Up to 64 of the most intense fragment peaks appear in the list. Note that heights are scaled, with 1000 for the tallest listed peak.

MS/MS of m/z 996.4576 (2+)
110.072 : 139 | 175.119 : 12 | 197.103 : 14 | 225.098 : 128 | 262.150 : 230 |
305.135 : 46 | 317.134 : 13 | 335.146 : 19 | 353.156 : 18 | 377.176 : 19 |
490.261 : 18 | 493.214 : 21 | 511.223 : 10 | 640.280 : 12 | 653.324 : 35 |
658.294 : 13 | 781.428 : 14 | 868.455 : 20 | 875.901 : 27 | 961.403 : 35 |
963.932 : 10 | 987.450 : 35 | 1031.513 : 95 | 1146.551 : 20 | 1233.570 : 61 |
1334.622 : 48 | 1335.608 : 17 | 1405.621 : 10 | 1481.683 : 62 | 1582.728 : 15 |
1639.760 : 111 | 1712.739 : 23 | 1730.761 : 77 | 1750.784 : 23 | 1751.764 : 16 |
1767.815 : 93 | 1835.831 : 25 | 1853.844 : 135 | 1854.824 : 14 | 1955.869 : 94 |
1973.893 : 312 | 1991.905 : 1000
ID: HSQGTFTSDYSKYLDSR, 0.99
Modified residues: none | Formula: C86H126N24O31 | Bonds covered: 16 of 16 | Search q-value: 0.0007 | Measured neutral mass: 1990.901 Da | Order not fixed by the main ion series: none
What each peak is: {"H immonium": 110.07, "y1": 175.12, "a2": 197.10, "b2": 225.10, "y2": 262.15, "b3-H2O": 335.15, "b3": 353.16, "y3": 377.18, "y4": 490.26, "b5-H2O": 493.21, "b5": 511.22, "b6-H2O": 640.28, "y5": 653.32, "b6": 658.29, "y6": 781.43, "y7": 868.46, "y15-NH3^2": 875.90, "b9": 961.40, "p-H2O^2": 987.45, "y8": 1031.51, "y9": 1146.55, "y10": 1233.57, "y11": 1334.62, "y12": 1481.68, "y13": 1582.73, "y14": 1639.76, "b15-H2O": 1712.74, "b15": 1730.76, "y15-NH3": 1750.78, "y15": 1767.82, "y16": 1854.82, "p": 1991.91}

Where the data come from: The study covers Homo sapiens and Mus musculus. Sample preparation did not include digestion with a protease. Spectrometer: Q Exactive.